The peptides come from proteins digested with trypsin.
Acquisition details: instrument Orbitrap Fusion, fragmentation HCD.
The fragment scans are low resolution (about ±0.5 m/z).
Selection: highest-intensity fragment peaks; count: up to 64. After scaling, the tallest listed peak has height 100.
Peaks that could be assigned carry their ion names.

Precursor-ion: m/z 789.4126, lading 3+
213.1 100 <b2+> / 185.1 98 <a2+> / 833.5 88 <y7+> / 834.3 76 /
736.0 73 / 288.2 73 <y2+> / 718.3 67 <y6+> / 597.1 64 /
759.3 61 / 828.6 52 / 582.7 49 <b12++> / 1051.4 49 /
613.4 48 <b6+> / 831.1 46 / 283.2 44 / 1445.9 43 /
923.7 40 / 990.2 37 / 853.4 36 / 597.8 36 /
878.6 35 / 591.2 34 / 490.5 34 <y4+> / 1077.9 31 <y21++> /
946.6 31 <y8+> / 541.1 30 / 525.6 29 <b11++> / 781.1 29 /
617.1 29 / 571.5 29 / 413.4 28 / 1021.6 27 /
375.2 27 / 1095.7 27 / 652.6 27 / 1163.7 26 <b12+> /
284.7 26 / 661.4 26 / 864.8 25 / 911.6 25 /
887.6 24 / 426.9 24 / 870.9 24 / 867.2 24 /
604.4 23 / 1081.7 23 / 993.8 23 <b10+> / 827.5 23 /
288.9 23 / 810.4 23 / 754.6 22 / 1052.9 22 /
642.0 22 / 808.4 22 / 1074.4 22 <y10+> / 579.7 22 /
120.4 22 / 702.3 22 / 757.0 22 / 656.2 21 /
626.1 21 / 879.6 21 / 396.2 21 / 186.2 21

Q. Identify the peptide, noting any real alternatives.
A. VLLTDATHAAGLEGALDDLSDLR
Conf.: confident

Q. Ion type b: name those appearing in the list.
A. b2, b6, b10, b11 and b12.

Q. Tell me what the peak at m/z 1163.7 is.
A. Ion: b12+. m/z: 1163.7. Corresponds to the first 12 residues (VLLTDATHAAGL), charge 1+.